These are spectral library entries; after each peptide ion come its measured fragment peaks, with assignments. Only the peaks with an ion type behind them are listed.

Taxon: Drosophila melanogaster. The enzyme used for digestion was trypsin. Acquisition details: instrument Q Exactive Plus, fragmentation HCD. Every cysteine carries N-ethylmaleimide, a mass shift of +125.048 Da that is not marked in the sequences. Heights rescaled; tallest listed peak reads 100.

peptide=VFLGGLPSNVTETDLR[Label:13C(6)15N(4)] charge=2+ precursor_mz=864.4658
mz=120.08; height=11; id=imm F
mz=185.13; height=5; id=y1+
mz=219.15; height=10; id=a2+
mz=247.14; height=18; id=b2+
mz=298.21; height=13; id=y2+
mz=341.22; height=4; id=internal LGGL
mz=375.20; height=4; id=internal FLGG
mz=446.28; height=6; id=a5+
mz=474.27; height=17; id=b5+
mz=559.36; height=15; id=a6+
mz=571.29; height=10; id=y10++
mz=587.36; height=8; id=b6+
mz=741.40; height=5; id=y14++
mz=744.38; height=7; id=y6+
mz=957.50; height=18; id=y8+
mz=1141.57; height=100; id=y10+
mz=1311.68; height=6; id=y12+
mz=1368.70; height=15; id=y13+
mz=1481.79; height=6; id=y14+
Assignment confidence: 99%

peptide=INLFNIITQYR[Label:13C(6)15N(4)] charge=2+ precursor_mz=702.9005
mz=120.08; height=14; id=imm F
mz=136.08; height=3; id=imm Y
mz=185.13; height=8; id=y1+
mz=200.14; height=15; id=a2+
mz=211.11; height=10; id=b2-NH3+
mz=215.14; height=2; id=internal IT
mz=228.13; height=100; id=b2+
mz=233.16; height=6; id=internal LF-CO
mz=261.16; height=5; id=internal LF
mz=262.12; height=4; id=internal FN
mz=323.21; height=2; id=b3-H2O+
mz=324.19; height=2; id=b3-NH3+
mz=341.22; height=36; id=b3+
mz=348.19; height=9; id=y2+
mz=375.20; height=15; id=internal NLF
mz=460.29; height=6; id=a4+
mz=471.26; height=2; id=b4-NH3+
mz=476.25; height=8; id=y3+
mz=488.29; height=5; id=b4+
mz=489.25; height=4; id=internal NLFN
mz=577.30; height=35; id=y4+
mz=585.30; height=11; id=b5-NH3+
mz=602.33; height=7; id=b5+
mz=690.38; height=64; id=y5+
mz=694.39; height=2; id=prec-NH3++
mz=698.39; height=5; id=b6-NH3+
mz=715.41; height=5; id=b6+
mz=803.47; height=24; id=y6+
mz=900.48; height=3; id=y7-NH3+
mz=917.51; height=60; id=y7+
mz=1047.55; height=2; id=y8-NH3+
mz=1064.58; height=52; id=y8+
mz=1177.66; height=25; id=y9+
mz=1291.70; height=5; id=y10+
Assignment confidence: 99%

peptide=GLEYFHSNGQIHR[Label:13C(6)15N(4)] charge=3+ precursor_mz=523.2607
mz=110.07; height=17; id=imm H
mz=120.08; height=7; id=imm F
mz=136.08; height=9; id=imm Y
mz=143.12; height=100; id=a2+
mz=171.11; height=29; id=b2+
mz=185.13; height=14; id=y1+
mz=215.14; height=3; id=internal LE-CO
mz=243.13; height=2; id=internal LE
mz=257.14; height=2; id=internal FH-CO
mz=265.12; height=6; id=internal EY-CO
mz=285.13; height=6; id=internal FH
mz=293.11; height=5; id=internal EY
mz=300.16; height=4; id=b3+
mz=322.19; height=9; id=y2+
mz=435.27; height=7; id=y3+
mz=448.20; height=3; id=internal YFH
mz=470.74; height=7; id=y8-H2O++
mz=479.75; height=31; id=y8++
mz=504.25; height=2; id=y12+++
mz=544.28; height=5; id=y9-H2O++
mz=544.77; height=3; id=y9-NH3++
mz=553.28; height=20; id=y9++
mz=563.33; height=2; id=y4+
mz=577.24; height=3; id=internal EYFH
mz=620.35; height=7; id=y5+
mz=625.80; height=3; id=y10-H2O++
mz=626.30; height=5; id=y10-NH3++
mz=634.81; height=27; id=y10++
mz=690.33; height=34; id=y11-H2O++
mz=699.33; height=48; id=y11++
mz=734.39; height=8; id=y6+
mz=804.40; height=2; id=y7-NH3+
mz=821.43; height=30; id=y7+
mz=958.49; height=9; id=y8+
mz=1105.55; height=3; id=y9+
Assignment confidence: 99%

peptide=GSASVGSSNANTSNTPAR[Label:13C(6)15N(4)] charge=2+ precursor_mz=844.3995
mz=145.06; height=3; id=b2+
mz=159.11; height=3; id=internal SV-CO
mz=185.13; height=6; id=y1+
mz=187.11; height=3; id=internal SV
mz=198.09; height=10; id=b3-H2O+
mz=216.10; height=4; id=b3+
mz=244.13; height=3; id=internal SVG
mz=270.15; height=3; id=internal TPA
mz=275.14; height=2; id=a4+
mz=285.12; height=27; id=b4-H2O+
mz=295.14; height=8; id=internal NTP-H2O
mz=303.13; height=16; id=b4+
mz=313.15; height=6; id=internal NTP
mz=353.22; height=40; id=y3+
mz=374.20; height=10; id=a5+
mz=384.19; height=26; id=b5-H2O+
mz=402.20; height=8; id=b5+
mz=441.21; height=6; id=b6-H2O+
mz=454.27; height=15; id=y4+
mz=459.22; height=3; id=b6+
mz=528.24; height=5; id=b7-H2O+
mz=568.31; height=7; id=y5+
mz=615.28; height=3; id=b8-H2O+
mz=635.29; height=4; id=y13-NH3++
mz=643.80; height=5; id=y13++
mz=655.34; height=18; id=y6+
mz=684.33; height=3; id=y14-H2O++
mz=693.34; height=8; id=y14++
mz=728.34; height=4; id=y15-NH3++
mz=736.85; height=6; id=y15++
mz=756.39; height=16; id=y7+
mz=818.37; height=6; id=b10+
mz=835.39; height=8; id=prec-H2O++
mz=853.41; height=3; id=y8-NH3+
mz=870.43; height=27; id=y8+
mz=941.47; height=19; id=y9+
mz=1055.51; height=23; id=y10+
mz=1125.52; height=3; id=y11-NH3+
mz=1142.54; height=30; id=y11+
mz=1229.58; height=25; id=y12+
mz=1268.59; height=8; id=y13-H2O+
mz=1269.58; height=10; id=y13-NH3+
mz=1286.60; height=100; id=y13+
mz=1385.67; height=11; id=y14+
mz=1472.69; height=3; id=y15+
Assignment confidence: 99%

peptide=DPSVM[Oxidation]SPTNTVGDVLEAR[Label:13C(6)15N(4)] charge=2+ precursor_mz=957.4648
mz=185.09; height=11; id=a2+
mz=185.13; height=24; id=y1+
mz=213.09; height=8; id=b2+
mz=256.16; height=26; id=y2+
mz=282.11; height=54; id=b3-H2O+
mz=300.12; height=28; id=b3+
mz=334.14; height=7; id=internal SVM[Oxidation]
mz=371.19; height=11; id=a4+
mz=381.18; height=55; id=b4-H2O+
mz=385.21; height=20; id=y3+
mz=399.19; height=18; id=b4+
mz=482.23; height=8; id=b5-CH4SO+
mz=498.29; height=20; id=y4+
mz=546.22; height=42; id=b5+
mz=597.36; height=19; id=y5+
mz=615.24; height=12; id=b6-H2O+
mz=633.26; height=36; id=b6+
mz=641.34; height=14; id=y12++
mz=758.37; height=8; id=y14++
mz=769.41; height=45; id=y7+
mz=868.48; height=20; id=y8+
mz=899.95; height=15; id=y17++
mz=925.46; height=10; id=prec-CH4SO++
mz=925.97; height=21; id=prec-CH4SO++ 13C
mz=948.46; height=14; id=prec-H2O++
mz=948.96; height=20; id=prec-NH3++
mz=969.53; height=18; id=y9+
mz=1083.57; height=12; id=y10+
mz=1184.62; height=9; id=y11+
mz=1281.67; height=100; id=y12+
mz=1368.70; height=68; id=y13+
mz=1451.74; height=19; id=y14-CH4SO+
mz=1515.74; height=69; id=y14+
Assignment confidence: 99%

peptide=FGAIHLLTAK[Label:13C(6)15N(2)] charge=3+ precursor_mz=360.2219
mz=86.10; height=24; id=imm L/I
mz=101.07; height=2; id=internal GA-CO
mz=110.07; height=10; id=imm H
mz=120.08; height=100; id=imm F
mz=129.07; height=2; id=internal GA
mz=137.12; height=9; id=y1-H2O+
mz=155.13; height=10; id=y1+
mz=177.10; height=4; id=a2+
mz=205.10; height=3; id=b2+
mz=208.15; height=1; id=y2-H2O+
mz=223.15; height=1; id=internal IH-CO
mz=226.16; height=4; id=y2+
mz=251.15; height=3; id=internal IH
mz=263.64; height=2; id=b5++
mz=276.13; height=1; id=b3+
mz=327.21; height=5; id=y3+
mz=345.72; height=20; id=y6++
mz=364.23; height=1; id=internal IHL
mz=379.21; height=3; id=internal GAIH
mz=402.27; height=6; id=y7++
mz=437.78; height=3; id=y8++
mz=440.30; height=5; id=y4+
mz=466.29; height=23; id=y9++
mz=526.28; height=1; id=b5+
mz=553.38; height=8; id=y5+
mz=690.44; height=11; id=y6+
mz=803.53; height=2; id=y7+
Assignment confidence: 99%